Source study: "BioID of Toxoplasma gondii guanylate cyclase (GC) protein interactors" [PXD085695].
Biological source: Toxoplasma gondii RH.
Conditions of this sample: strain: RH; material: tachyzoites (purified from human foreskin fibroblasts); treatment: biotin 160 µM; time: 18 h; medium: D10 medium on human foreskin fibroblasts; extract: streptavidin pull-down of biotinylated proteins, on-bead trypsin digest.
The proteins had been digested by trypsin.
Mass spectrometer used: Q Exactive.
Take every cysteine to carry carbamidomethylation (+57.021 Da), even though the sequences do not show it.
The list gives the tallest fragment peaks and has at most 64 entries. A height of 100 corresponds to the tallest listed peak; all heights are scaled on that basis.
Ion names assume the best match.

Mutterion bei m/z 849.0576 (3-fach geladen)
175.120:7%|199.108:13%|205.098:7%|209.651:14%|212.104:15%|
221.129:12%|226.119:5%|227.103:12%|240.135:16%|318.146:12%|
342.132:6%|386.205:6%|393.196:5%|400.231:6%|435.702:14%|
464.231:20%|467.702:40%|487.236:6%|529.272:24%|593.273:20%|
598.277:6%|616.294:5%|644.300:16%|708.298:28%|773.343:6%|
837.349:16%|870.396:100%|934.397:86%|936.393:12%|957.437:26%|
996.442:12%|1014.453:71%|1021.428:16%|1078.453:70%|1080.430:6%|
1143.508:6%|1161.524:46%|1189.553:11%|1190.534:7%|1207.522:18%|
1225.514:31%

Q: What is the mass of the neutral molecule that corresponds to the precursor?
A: The expression (m/z − 1.00728) × 3 evaluates to 2544.151 Da.

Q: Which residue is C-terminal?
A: R (arginine).

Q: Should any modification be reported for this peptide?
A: Yes, record oxidation on M23.

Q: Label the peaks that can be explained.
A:
| m/z | ion |
|---|---|
| 870.396 | y8-CH4SO |
| 934.397 | y8 |
| 1014.453 | y10-CH4SO |
| 1078.453 | y10 |
| 1161.524 | y11-CH4SO |
| 467.702 | y8++ |
| 1225.514 | y11 |
| 708.298 | y6 |
| 957.437 | y9-CH4SO |
| 529.272 | y5-CH4SO |
| 464.231 | y4 |
| 593.273 | y5 |
| 1207.522 | y11-H2O |
| 837.349 | y7 |
| 644.300 | y6-CH4SO |
| 240.135 | b2-H2O |
| 1021.428 | y9 |
| 435.702 | y8-CH4SO++ |
| 199.108 | int PE-CO |
| 227.103 | int PE |
| 1189.553 | b12-H2O |
| 175.120 | y1 |
| 1190.534 | b12-NH3 |
| 205.098 | int FG |
| 487.236 | b10++ |
| 400.231 | y4-CH4SO |
| 773.343 | y7-CH4SO |
| 386.205 | b3 |
| 342.132 | int PED |
| 598.277 | b5-H2O |
| 393.196 | y3 |
| 616.294 | b5 |

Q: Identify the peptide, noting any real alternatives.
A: EKQTEGAGATFSLFGSPEDEAAM[+15.9949]R (confidence 99%)

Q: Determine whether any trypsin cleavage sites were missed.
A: 1, after K2.